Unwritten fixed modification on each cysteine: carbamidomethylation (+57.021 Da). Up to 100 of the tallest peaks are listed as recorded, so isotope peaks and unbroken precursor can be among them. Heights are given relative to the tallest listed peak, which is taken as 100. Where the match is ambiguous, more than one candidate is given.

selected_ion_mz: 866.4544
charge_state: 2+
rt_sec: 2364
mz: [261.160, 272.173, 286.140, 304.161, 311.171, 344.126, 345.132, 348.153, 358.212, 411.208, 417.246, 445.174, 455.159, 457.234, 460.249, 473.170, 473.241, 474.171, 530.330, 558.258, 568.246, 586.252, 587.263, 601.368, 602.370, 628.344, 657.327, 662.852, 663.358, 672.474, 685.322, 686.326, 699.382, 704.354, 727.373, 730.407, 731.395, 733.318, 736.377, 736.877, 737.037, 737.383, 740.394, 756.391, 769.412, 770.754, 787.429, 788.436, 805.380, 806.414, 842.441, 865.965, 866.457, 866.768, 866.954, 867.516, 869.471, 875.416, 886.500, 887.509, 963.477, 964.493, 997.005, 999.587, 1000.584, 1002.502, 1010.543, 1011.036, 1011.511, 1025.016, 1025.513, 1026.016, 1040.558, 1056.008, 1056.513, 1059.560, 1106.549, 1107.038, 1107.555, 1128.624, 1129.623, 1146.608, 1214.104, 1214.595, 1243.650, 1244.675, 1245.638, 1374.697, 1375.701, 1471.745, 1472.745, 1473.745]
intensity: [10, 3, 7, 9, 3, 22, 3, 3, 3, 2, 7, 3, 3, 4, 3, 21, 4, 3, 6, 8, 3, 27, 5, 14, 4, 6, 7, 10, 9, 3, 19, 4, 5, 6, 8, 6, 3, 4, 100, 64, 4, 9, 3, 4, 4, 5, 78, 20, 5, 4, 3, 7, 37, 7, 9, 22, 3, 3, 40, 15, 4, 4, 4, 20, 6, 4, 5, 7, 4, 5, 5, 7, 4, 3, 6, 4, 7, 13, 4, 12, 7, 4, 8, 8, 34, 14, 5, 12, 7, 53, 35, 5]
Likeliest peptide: FIPMDELVGEALLRE
Reliability: secure
Mods: none | Precursor error: +1.7 ppm | Cleavages seen: 12 of 14 | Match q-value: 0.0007 | Source protein: carbonic anhydrase (BHS09_23690, A0AAE6G2S5) | Residues: 205-219 | Taxon: Myxococcus xanthus | Precursor neutral mass: 1730.894 Da | Cleavage: one end was not made by the enzyme | Stretches of unproven order: F1-I2, R14-E15
Explained peaks: 736.377 is y13²⁺, 787.429 is y7, 736.877 is y13²⁺+i, 1471.745 is y13, 886.500 is y8, 866.457 is precursor²⁺, 1472.745 is y13+i, 1243.650 is y11, 586.252 is internal PMDEL, 344.126 is internal PMD, 473.170 is internal PMDE, 999.587 is y9, 788.436 is y7+i, 685.322 is internal PMDELV, 887.509 is y8+i, 601.368 is y5, 1128.624 is y10, 1374.697 is y12, 261.160 is b2, 737.383 is y13²⁺+2i, 866.954 is precursor²⁺+i, 304.161 is y2, 727.373 is y13-H2O²⁺, 286.140 is internal VGE, 1375.701 is y12+i, 417.246 is y3, 1129.623 is y10+i, 730.407 is y6, 530.330 is y4, 1000.584 is y9+i, 1473.745 is y13+2i, 686.326 is internal PMDELV+i, 769.412 is y7-H2O, 733.318 is b6, 1002.502 is b9, 602.370 is y5+i, 869.471 is y8-NH3, 358.212 is b3, 345.132 is internal PMD+i, 474.171 is internal PMDE+i

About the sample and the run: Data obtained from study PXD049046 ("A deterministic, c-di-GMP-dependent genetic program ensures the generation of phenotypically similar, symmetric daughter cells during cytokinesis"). Sample: Myxococcus xanthus. Conditions of this sample: material: cells; treatment: biotin 100 µM and cephalexin 35 µg/ml; time: 4 h; medium: 1% CTT liquid medium; extract: streptavidin enrichment of biotinylated proteins, on-bead tryptic digest. Digestion: trypsin. Instrument = Orbitrap Exploris 480; fragmentation = HCD.